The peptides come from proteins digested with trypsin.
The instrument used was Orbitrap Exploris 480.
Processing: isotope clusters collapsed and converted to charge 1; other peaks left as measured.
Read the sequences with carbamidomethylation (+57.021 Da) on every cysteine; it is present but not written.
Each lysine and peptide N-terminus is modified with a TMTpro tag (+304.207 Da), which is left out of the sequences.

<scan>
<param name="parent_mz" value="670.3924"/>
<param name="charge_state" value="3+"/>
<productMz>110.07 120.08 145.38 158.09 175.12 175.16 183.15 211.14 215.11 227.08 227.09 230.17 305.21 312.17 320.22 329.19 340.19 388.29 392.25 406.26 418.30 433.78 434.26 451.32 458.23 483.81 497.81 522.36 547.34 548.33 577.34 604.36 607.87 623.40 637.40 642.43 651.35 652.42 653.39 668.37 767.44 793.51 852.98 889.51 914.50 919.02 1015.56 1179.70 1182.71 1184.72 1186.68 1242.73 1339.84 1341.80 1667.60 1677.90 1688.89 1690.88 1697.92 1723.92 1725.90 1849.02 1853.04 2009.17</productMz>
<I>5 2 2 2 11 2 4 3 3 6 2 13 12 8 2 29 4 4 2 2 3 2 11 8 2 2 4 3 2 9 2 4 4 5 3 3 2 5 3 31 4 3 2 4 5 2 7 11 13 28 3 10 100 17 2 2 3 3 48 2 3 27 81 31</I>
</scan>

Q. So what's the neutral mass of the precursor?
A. By the relation M = (m/z − 1.00728) × 3, M is 2008.155 Da.

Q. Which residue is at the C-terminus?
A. The residue is arginine (R).

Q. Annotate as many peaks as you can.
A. 120.08 [Imm-F]; 158.09 [y1-NH3]; 175.12 [y1]; 215.11 [y2-NH3]; 305.21 [cleaved tag]; 312.17 [y3-NH3]; 329.19 [y3]; 340.19 [int PIE]; 406.26 [a1]; 433.78 [b2²⁺]; 434.26 [b1]; 458.23 [y4]; 497.81 [b3²⁺]; 548.33 [b4²⁺]; 651.35 [y6-NH3]; 668.37 [y6]; 767.44 [y7]; 914.50 [y8]; 1015.56 [y9]; 1242.73 [b5]; 1341.80 [b6]; 2009.17 [parent]

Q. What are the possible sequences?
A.
- EKQTFVPIEPGR | 0.99

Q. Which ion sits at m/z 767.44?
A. m/z 767.44 is labelled y7, which refers to the last 7 residues (VPIEPGR), charge 1+.

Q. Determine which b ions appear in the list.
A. b1, b2, b3, b4, b5 and b6.